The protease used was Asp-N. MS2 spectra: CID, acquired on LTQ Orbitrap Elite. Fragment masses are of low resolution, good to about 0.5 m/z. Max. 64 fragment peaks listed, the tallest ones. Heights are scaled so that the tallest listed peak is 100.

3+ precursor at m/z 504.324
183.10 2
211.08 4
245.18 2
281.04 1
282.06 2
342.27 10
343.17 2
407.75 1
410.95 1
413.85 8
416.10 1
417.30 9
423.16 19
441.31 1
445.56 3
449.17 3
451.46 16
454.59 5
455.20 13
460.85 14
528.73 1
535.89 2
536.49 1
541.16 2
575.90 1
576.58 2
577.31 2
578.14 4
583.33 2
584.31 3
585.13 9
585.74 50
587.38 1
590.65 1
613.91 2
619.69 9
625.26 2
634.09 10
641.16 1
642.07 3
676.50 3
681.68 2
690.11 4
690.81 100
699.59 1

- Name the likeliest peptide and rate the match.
  [Acetyl]-ATKLKSAKSIVPLL, probability 99%

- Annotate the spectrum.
  y3 342.27
b12³⁺ or y4-H2O 423.16
b13³⁺ or y13-H2O³⁺ 460.85
b5 584.31
y11²⁺ 585.13
b11²⁺ 585.74
b12²⁺ 634.09
b13²⁺ 690.81

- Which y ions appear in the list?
  y3 and y11.

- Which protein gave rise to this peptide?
  10 kDa heat shock protein, mitochondrial (hsp10, O59804), residues 2 to 15.